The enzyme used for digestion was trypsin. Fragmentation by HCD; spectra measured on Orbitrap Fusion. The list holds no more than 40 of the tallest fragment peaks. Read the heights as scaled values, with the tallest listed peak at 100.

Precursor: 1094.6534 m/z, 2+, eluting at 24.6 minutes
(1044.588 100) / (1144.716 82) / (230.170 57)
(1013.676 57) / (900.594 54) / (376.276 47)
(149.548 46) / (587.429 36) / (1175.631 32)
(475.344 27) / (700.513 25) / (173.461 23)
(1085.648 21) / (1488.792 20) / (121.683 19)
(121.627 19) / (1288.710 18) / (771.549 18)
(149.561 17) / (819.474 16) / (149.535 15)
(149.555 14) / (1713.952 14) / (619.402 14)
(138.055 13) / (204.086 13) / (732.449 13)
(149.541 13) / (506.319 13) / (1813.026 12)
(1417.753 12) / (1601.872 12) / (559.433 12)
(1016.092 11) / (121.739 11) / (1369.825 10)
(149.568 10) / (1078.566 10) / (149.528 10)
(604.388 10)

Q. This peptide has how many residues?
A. 15 residues long.

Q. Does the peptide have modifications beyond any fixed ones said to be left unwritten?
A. Affirmative: a TMT 6/10/11-plex tag on the N-terminus, a TMT 6/10/11-plex tag on K1 and a TMT 6/10/11-plex tag on K15.

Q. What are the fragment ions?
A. y1 (376.276) | y2 (475.344) | y3 (604.388) | y5 (732.449) | y6 (819.474) | y9 (1044.588) | y10 (1175.631) | y11 (1288.710) | y12 (1417.753) | y13 (1488.792) | y14 (1601.872) | b1 (587.429) | b2 (700.513) | b3 (771.549) | b4 (900.594) | b5 (1013.676) | b6 (1144.716) | b9 (1369.825) | b13 (1713.952) | b14 (1813.026) | a1 (559.433) | precursor-18^2 (1085.648) | tag ion (230.170)

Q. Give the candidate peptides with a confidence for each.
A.
* [TMT6plex]-K[TMT6plex]IAELMPGASGAEVK[TMT6plex], 99%

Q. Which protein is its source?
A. 26S proteasome regulatory subunit 8 (PSMC5, P62195), residues 346 to 360.